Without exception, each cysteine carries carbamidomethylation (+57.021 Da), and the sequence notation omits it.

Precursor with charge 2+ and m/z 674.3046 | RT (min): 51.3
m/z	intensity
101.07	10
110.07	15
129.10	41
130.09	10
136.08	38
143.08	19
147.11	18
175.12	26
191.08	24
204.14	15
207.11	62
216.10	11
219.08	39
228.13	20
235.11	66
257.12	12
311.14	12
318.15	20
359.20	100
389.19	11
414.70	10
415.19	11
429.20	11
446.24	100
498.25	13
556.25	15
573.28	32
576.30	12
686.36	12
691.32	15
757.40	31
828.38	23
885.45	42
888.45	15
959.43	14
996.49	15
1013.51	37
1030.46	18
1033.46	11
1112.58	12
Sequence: SMVAMHDGDLSGK, probability 99%
Modifications: none
Molecular formula: C54H90N16O20S2
Precursor error: -0.9 ppm
Explained intensity: 28%
Cleavages seen: 8 of 12
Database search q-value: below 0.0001
From protein: EF-hand domain-containing protein (DPMN_074428, A0A9D3YEZ6)
Measured neutral mass: 1346.595 Da
Fragment matches:
m/z 129.10: y1-H2O
m/z 219.08: b2
m/z 191.08: a2
m/z 828.38: y8
m/z 318.15: b3
m/z 1030.46: y10
m/z 147.11: y1
m/z 110.07: immonium H
m/z 204.14: y2
m/z 691.32: y7
m/z 959.43: y9
m/z 576.30: y6
m/z 389.19: b4
m/z 130.09: y1-NH3
m/z 414.70: y8++

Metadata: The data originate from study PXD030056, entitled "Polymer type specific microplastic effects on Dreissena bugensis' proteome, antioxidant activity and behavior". Derived from Dreissena rostriformis bugensis. Sample details: material: digestive gland. Proteins were digested with trypsin. Measured on Q Exactive HF-X.